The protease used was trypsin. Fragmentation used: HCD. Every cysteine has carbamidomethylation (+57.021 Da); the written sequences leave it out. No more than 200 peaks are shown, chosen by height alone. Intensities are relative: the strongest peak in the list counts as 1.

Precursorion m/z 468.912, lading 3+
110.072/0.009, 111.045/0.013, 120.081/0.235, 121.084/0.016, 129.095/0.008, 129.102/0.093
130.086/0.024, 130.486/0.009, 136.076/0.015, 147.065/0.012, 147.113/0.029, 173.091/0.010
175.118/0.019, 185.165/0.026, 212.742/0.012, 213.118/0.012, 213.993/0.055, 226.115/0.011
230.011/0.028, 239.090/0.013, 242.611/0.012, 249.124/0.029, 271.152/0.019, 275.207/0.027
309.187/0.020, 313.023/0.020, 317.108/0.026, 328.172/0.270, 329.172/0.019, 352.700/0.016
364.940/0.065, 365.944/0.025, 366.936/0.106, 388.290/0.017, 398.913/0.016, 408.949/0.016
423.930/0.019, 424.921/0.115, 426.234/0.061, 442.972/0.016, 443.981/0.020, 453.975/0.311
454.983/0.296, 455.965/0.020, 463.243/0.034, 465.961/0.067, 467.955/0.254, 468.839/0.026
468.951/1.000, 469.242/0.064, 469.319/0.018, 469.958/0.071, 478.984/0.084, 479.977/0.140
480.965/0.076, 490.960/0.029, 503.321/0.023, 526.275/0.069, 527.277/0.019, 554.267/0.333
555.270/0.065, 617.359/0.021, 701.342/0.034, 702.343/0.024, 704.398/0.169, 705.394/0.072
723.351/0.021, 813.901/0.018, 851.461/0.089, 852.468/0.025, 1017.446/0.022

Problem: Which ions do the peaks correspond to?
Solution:
147.113 y1
275.207 y2
388.290 y3
503.321 y4
617.359 y5
309.187 y5(2+)
704.398 y6
352.700 y6(2+)
851.461 y7
426.234 y7(2+)
271.152 b2
328.172 b3
213.118 b4(2+)
554.267 b5
701.342 b6
1017.446 b9
129.102 y1-H2O
130.086 y1-NH3
526.275 a5
463.243 precursor-NH3(3+)
317.108 internal SND
120.081 immonium F
121.084 immonium F 13C
329.172 b3 13C
527.277 a5 13C
555.270 b5 13C
702.343 b6 13C
852.468 y7 13C

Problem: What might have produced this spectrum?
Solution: RNGPEFSNDIKK (confidence 99%)

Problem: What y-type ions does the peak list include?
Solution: y1, y2, y3, y4, y5, y6 and y7.

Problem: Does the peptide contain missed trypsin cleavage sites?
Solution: The count is 2, after R1 and K11.